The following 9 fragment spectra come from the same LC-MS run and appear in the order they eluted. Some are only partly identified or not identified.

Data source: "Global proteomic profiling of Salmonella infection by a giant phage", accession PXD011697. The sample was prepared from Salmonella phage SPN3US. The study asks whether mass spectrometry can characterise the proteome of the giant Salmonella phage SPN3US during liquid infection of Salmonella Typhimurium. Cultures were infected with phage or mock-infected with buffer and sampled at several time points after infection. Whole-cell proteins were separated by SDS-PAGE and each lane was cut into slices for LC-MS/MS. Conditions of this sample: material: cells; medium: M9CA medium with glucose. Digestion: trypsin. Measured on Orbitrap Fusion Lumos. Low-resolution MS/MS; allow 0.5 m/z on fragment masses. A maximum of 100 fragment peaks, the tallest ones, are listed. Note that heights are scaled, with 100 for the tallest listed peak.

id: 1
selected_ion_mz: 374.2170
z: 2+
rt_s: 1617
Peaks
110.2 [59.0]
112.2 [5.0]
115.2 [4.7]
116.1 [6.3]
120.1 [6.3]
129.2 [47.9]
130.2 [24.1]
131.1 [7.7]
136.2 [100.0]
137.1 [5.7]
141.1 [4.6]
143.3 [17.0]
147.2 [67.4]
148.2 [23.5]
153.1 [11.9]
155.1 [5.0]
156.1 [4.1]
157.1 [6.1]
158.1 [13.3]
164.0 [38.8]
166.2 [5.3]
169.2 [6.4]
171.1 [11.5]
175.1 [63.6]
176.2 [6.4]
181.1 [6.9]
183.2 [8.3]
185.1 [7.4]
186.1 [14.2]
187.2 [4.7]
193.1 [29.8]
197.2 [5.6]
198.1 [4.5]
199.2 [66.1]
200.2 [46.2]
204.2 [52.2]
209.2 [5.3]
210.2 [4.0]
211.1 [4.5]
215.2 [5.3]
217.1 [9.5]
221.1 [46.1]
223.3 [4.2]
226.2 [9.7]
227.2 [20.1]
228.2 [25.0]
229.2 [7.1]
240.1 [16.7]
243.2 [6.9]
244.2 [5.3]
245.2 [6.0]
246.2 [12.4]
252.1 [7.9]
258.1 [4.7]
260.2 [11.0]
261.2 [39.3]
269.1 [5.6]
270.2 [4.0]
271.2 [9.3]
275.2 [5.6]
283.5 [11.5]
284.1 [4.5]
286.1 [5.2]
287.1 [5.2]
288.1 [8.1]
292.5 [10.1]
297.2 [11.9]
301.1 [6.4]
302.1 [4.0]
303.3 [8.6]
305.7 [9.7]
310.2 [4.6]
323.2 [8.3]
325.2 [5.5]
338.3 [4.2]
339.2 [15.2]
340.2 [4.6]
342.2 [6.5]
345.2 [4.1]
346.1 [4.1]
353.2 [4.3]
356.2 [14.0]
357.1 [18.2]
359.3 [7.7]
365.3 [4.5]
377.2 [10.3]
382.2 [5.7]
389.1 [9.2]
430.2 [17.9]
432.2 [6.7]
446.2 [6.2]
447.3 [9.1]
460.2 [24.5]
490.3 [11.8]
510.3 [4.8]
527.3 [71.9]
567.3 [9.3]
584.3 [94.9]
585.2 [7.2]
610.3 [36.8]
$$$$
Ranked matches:
1. (+26)-HGPAAIR (90%)
Assigned peaks: imm(H) 110.2 | a1 136.2 | y1-H2O 157.1 | b1 164.0 | y1 175.1 | a2 193.1 | b2 221.1 | y2-NH3 271.2 | y2 288.1 | y3-NH3 342.2 | y3 359.3 | b4 389.1 | y4 430.2 | b5 460.2 | y5-NH3 510.3 | y5 527.3 | y6-NH3 567.3 | y6 584.3 | y6 isotope 585.2

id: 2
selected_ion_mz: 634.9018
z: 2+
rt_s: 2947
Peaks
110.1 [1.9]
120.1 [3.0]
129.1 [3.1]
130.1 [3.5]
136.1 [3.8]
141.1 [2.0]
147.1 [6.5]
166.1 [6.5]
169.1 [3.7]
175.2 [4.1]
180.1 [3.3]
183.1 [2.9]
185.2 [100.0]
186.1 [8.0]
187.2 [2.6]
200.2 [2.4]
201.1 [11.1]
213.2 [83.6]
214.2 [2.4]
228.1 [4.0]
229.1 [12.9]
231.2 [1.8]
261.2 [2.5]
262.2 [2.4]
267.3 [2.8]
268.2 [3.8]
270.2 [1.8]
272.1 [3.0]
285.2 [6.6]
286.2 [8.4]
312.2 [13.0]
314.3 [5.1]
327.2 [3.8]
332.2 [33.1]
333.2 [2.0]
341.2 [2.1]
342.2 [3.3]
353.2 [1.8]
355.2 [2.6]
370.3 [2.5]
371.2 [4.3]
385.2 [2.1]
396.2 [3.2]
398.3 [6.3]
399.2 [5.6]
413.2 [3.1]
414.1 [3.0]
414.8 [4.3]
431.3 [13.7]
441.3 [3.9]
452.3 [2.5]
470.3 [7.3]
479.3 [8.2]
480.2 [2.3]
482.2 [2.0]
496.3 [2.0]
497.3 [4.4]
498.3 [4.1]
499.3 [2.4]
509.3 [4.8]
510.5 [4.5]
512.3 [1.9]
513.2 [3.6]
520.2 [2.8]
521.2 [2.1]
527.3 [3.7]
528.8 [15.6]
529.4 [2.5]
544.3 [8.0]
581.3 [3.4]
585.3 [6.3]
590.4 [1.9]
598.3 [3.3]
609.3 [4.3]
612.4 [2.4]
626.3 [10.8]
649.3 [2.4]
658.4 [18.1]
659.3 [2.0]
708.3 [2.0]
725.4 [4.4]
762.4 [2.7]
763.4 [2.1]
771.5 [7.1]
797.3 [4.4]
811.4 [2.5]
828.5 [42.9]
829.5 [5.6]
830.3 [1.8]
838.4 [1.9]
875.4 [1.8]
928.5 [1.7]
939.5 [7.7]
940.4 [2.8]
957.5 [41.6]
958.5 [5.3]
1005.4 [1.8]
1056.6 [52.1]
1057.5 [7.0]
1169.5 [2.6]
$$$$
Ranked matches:
1. VIVEGINLVK(cam)K (90%)
Assigned peaks: y1-H2O 129.1 | y1-NH3 130.1 | y1 147.1 | a2 185.2 | b2 213.2 | b3 312.2 | y2-H2O 314.3 | y2 332.2 | y3 431.3 | b4 441.3 | y8^2 479.3 | b5 498.3 | y4-NH3 527.3 | y9^2 528.8 | y4 544.3 | y10^2 585.3 | y5 658.4 | y5 isotope 659.3 | b7-NH3 708.3 | b7 725.4 | y6 771.5 | y7-NH3 811.4 | y7 828.5 | y7 isotope 829.5 | b8 838.4 | y8-H2O 939.5 | y8 957.5 | y8 isotope 958.5 | y9 1056.6 | y9 isotope 1057.5

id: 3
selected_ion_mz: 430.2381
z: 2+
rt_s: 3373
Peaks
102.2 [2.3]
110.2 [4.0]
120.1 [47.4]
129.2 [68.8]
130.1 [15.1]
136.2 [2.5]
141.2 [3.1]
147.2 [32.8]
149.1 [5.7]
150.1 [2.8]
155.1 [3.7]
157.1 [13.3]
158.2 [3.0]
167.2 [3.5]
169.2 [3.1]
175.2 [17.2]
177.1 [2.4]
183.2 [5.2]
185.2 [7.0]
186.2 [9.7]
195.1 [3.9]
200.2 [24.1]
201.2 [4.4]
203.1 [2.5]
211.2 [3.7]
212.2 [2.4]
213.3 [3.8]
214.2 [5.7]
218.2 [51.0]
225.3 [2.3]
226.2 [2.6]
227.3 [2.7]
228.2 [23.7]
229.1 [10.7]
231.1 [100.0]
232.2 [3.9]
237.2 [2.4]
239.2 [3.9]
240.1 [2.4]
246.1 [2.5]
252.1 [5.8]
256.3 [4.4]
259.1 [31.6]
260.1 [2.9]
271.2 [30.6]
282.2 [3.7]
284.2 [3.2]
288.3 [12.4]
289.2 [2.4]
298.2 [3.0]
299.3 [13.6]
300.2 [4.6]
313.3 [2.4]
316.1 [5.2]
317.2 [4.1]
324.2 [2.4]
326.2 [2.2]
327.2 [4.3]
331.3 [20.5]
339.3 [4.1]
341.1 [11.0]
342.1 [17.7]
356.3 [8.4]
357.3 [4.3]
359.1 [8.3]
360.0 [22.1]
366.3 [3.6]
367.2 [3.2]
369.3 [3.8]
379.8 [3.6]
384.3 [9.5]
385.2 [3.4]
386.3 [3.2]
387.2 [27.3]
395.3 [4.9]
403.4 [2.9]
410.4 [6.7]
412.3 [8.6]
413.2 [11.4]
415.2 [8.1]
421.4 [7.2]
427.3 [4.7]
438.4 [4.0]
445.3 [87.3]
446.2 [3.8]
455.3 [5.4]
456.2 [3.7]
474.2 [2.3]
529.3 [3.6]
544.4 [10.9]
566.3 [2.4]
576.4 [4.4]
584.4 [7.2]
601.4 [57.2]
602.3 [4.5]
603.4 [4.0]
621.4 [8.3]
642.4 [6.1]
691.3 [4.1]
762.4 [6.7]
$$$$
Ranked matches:
1. (pyro)-EFGVNLAK (75%)
2. anything else (25%)
Assigned peaks: imm(F) 120.1 | y1-H2O 129.2 | y1 147.2 | y2-H2O 200.2 | y2 218.2 | a2 231.1 | b2 259.1 | a3 288.3 | b3-H2O 298.2 | b3 316.1 | y3 331.3 | a4 387.2 | b4 415.2 | y4 445.3 | y4 isotope 446.2 | b5 529.3 | y5 544.4 | y6-NH3 584.4 | y6 601.4 | y6 isotope 602.3 | b6 642.4

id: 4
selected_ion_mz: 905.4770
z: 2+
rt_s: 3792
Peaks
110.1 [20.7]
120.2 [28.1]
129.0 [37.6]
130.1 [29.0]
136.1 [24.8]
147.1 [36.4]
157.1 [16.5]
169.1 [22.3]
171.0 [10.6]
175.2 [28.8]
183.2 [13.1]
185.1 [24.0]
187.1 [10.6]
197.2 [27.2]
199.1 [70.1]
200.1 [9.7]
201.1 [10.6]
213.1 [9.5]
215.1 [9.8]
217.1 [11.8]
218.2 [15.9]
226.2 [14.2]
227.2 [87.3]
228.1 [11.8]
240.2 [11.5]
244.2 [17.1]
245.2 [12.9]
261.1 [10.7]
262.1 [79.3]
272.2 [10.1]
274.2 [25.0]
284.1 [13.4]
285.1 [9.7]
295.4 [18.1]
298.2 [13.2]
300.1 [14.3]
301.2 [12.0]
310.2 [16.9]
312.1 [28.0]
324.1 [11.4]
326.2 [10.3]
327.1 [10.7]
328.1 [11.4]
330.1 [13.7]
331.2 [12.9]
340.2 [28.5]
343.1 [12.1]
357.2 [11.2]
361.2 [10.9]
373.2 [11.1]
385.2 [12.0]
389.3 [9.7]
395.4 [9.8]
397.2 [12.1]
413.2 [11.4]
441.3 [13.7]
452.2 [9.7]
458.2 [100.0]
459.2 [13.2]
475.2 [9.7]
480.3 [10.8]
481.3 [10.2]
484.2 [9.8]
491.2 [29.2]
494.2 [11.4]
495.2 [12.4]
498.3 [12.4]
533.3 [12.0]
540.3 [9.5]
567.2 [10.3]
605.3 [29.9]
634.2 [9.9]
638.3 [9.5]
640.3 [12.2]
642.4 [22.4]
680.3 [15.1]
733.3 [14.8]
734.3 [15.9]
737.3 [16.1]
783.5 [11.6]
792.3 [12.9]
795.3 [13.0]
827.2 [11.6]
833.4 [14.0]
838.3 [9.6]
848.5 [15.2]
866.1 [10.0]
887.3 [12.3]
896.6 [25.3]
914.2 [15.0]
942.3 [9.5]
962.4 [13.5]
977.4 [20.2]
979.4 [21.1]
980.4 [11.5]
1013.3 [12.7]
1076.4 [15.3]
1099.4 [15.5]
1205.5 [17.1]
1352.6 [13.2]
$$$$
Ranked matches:
1. LLLAN(deam)GQHEVEFPVDK (85%)
2. LLLANGQ(deam)HEVEFPVDK (10%)
Assigned peaks for the first candidate: imm(H) 110.1 | imm(F) 120.2 | y1-H2O 129.0 | y1 147.1 | a2 199.1 | b2 227.2 | y2 262.1 | b3 340.2 | y3-H2O 343.1 | y3 361.2 | y4 458.2 | y4 isotope 459.2 | a5 498.3 | y5 605.3 | y6 734.3 | y7 833.4 | prec-H2O^2 896.6 | y8 962.4 | b9 977.4 | y9 1099.4 | b12 1352.6

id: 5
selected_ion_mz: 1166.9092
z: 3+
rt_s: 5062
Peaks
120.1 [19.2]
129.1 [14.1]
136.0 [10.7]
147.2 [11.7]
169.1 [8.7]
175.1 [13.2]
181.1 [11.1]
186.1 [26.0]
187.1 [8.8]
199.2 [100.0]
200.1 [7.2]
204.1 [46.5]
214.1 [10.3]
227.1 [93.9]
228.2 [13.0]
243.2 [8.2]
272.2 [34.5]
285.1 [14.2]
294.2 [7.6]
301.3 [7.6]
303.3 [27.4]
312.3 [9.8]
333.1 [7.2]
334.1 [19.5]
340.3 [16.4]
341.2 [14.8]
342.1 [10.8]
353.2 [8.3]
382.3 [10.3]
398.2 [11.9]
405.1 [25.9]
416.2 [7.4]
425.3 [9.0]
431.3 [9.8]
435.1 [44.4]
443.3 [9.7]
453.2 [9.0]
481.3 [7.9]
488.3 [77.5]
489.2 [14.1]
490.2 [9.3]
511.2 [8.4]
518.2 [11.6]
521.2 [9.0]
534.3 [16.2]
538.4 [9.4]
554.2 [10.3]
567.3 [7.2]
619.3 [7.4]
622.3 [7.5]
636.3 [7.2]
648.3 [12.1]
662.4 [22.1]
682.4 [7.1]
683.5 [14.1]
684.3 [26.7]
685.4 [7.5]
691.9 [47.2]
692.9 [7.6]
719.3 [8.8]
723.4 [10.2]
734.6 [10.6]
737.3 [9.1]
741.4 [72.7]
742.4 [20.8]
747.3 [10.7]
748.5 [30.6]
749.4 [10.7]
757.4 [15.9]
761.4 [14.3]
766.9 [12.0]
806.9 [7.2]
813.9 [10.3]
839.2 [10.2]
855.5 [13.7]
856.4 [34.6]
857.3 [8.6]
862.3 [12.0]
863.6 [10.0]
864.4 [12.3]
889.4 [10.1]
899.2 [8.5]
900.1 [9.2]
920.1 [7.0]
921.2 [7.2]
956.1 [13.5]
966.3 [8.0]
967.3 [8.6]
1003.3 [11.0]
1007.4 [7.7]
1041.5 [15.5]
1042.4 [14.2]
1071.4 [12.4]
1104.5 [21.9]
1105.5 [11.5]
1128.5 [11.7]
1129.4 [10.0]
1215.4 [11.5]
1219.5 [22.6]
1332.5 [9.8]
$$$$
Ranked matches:
1. LILPDQGLHVDGGQYDMVNAFSSGQN(deam)GPVGQVGK (85%)
2. anything else (15%)
Assigned peaks: imm(F) 120.1 | y1-H2O 129.1 | imm(Y) 136.0 | y1 147.2 | y2-H2O 186.1 | a2 199.2 | y2 204.1 | b2 227.1 | y3-H2O 285.1 | y6^2 294.2 | y3 303.3 | a3 312.3 | y4 431.3 | y5 488.3 | y5 isotope 489.2 | y11^2 521.2 | b5-H2O 534.3 | b6-H2O 662.4 | y7 684.3 | y7 isotope 685.4 | y8-H2O 723.4 | b7 737.3 | y8 741.4 | y8 isotope 742.4 | y9 856.4 | y9 isotope 857.3 | y18^2 889.4 | y11 1041.5 | y12 1128.5 | y12 isotope 1129.4 | y13 1215.4

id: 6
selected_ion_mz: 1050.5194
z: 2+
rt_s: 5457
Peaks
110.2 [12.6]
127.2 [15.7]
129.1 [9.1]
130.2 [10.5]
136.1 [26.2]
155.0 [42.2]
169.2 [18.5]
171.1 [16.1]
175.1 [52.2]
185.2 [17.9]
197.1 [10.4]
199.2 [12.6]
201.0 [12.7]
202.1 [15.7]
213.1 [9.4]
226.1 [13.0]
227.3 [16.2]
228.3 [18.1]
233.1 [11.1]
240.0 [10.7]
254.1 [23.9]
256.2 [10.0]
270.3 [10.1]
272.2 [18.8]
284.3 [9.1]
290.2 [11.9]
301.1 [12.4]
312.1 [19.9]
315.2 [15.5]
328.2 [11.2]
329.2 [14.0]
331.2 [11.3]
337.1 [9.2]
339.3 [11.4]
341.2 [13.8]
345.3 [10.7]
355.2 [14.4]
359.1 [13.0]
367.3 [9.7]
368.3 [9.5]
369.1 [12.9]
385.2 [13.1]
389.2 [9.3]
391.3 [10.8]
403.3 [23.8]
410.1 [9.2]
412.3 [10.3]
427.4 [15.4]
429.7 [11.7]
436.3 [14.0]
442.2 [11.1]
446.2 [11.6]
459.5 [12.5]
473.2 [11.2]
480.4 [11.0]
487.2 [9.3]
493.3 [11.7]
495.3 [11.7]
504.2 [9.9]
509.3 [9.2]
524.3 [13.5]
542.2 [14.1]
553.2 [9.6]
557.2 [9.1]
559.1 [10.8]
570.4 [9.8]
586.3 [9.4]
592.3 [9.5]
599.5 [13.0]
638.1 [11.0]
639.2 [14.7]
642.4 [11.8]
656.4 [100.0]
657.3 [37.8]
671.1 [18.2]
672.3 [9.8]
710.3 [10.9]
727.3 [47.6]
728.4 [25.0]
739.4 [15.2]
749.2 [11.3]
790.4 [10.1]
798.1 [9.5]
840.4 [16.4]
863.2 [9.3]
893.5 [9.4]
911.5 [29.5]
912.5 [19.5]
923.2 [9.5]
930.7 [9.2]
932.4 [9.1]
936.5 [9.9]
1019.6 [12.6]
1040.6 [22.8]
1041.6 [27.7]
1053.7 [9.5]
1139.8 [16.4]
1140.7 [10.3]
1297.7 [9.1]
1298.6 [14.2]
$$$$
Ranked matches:
1. GPVDN(deam)DGFSAVEAIAPGVIDR (40%)
2. anything else (60%)
Assigned peaks: a2 127.2 | b2 155.0 | y1 175.1 | a3 226.1 | b3 254.1 | y2-H2O 272.2 | y2 290.2 | a4 341.2 | b4 369.1 | y3-H2O 385.2 | y3 403.3 | y11^2 570.4 | b7-NH3 639.2 | y6 656.4 | y6 isotope 657.3 | y7 727.3 | y7 isotope 728.4 | y8 840.4 | y9-H2O 893.5 | y9 911.5 | y9 isotope 912.5 | y10 1040.6 | prec-H2O^2 1041.6 | y13 1297.7

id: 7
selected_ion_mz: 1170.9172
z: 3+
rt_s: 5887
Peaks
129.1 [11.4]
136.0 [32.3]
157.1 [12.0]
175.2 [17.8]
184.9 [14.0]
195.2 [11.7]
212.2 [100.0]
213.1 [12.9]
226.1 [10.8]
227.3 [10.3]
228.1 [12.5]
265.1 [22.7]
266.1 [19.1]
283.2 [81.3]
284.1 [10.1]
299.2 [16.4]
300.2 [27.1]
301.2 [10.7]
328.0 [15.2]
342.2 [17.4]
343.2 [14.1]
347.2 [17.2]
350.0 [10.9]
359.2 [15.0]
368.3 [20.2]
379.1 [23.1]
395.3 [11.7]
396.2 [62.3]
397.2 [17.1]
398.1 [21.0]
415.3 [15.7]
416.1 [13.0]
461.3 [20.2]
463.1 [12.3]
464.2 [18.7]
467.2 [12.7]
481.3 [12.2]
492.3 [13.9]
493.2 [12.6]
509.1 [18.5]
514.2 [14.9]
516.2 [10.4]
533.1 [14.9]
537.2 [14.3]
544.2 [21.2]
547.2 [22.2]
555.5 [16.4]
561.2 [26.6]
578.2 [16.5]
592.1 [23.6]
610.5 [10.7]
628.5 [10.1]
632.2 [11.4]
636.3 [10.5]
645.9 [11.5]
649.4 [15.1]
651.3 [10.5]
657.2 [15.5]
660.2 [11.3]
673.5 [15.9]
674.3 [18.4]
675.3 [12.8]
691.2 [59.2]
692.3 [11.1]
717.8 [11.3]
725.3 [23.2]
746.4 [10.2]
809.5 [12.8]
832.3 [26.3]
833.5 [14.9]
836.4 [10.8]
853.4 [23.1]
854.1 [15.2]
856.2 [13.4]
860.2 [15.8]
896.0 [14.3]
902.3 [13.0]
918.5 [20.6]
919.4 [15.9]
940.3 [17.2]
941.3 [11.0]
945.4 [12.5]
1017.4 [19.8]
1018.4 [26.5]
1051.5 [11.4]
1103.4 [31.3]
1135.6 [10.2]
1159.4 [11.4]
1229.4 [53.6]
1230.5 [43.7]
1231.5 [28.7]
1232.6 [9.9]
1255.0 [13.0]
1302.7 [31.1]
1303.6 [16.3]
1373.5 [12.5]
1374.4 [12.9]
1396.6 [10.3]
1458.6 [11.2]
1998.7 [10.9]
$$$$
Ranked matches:
1. NPALITMFDRPTFSAGAVYIDPDVN(deam)ISGTSPSR (70%)
2. NPALITMFDRPTFSAGAVYIDPDVNISGTSPSR at M+1 (5%)
3. anything else (25%)
Assigned peaks for the first candidate: imm(Y) 136.0 | y1-H2O 157.1 | y1 175.2 | b2 212.2 | b3-H2O 265.1 | b3 283.2 | y3-NH3 342.2 | y3 359.2 | b4-NH3 379.1 | b4 396.2 | b4 isotope 397.2 | b5-NH3 492.3 | b5 509.1 | y5 547.2 | b6 610.5 | y7-NH3 674.3 | y7 691.2 | y7 isotope 692.3 | b17^2 896.0 | y9-NH3 902.3 | b18^2 945.4 | y10 1018.4 | b10 1159.4 | y24^2 1255.0 | y14 1458.6

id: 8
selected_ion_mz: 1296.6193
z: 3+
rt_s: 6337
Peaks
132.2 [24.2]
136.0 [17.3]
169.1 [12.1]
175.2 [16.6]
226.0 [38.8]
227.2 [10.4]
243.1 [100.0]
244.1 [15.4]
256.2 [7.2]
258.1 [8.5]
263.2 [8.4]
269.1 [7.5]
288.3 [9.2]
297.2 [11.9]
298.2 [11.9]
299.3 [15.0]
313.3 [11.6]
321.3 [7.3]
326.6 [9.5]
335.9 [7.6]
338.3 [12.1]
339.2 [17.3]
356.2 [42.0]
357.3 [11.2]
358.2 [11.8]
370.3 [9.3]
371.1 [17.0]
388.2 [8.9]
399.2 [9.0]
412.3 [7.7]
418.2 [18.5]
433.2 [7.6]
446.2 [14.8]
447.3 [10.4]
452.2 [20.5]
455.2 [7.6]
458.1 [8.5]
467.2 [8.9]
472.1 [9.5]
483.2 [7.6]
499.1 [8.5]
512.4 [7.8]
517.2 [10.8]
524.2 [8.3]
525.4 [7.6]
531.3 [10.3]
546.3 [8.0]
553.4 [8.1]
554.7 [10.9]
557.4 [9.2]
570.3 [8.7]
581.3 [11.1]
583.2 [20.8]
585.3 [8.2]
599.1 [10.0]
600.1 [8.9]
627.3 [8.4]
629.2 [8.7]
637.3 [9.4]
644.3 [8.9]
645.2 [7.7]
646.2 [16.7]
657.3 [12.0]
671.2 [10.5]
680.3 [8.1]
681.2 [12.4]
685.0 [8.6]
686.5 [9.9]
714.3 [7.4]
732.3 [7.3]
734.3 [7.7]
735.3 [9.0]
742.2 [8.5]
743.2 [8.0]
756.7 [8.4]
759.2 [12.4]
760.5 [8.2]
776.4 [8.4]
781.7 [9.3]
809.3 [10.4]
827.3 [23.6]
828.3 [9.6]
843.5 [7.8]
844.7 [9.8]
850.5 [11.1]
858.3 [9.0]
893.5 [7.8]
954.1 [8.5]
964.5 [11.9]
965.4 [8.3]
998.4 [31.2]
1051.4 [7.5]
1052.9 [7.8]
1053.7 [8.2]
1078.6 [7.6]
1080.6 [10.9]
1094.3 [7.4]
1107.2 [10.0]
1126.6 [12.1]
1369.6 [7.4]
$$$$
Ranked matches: unknown

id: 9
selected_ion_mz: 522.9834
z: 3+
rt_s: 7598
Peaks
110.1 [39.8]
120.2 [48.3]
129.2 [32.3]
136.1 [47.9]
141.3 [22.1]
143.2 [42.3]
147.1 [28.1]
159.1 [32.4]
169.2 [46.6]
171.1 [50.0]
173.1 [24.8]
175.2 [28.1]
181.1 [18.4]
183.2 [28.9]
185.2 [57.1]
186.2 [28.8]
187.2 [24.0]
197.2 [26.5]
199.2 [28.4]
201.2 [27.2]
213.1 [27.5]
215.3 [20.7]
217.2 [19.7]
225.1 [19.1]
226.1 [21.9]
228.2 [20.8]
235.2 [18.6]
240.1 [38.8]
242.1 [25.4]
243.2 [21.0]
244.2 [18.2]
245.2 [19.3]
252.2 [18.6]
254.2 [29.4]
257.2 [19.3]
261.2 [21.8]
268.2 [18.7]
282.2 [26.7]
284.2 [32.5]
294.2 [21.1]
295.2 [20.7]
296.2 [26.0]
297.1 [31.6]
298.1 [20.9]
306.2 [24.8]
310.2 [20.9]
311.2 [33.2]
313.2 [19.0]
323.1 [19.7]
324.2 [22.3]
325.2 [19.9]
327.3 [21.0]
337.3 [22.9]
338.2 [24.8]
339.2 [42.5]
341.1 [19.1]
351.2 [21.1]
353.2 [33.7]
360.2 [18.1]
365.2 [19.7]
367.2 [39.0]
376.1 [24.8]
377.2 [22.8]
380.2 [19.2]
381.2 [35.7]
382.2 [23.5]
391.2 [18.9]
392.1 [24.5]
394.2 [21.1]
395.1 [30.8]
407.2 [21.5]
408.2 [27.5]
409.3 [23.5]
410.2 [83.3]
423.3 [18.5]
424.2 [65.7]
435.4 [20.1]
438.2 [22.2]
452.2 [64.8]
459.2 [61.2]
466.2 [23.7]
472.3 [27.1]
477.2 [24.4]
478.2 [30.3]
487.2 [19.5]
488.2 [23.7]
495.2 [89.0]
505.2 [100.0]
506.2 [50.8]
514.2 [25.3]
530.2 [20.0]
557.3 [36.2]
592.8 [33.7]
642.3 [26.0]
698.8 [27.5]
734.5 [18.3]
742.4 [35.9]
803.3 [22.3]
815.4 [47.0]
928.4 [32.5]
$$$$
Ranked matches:
1. VALVAK(cam)IGENINIR (35%)
2. anything else (65%)
Assigned peaks: a2 143.2 | b2 171.1 | y1 175.2 | b3 284.2 | y7^2 408.2 | y9^2 557.3 | y10^2 592.8 | y11^2 642.3 | y13^2 or b7-H2O 734.5 | y7 815.4 | y8 928.4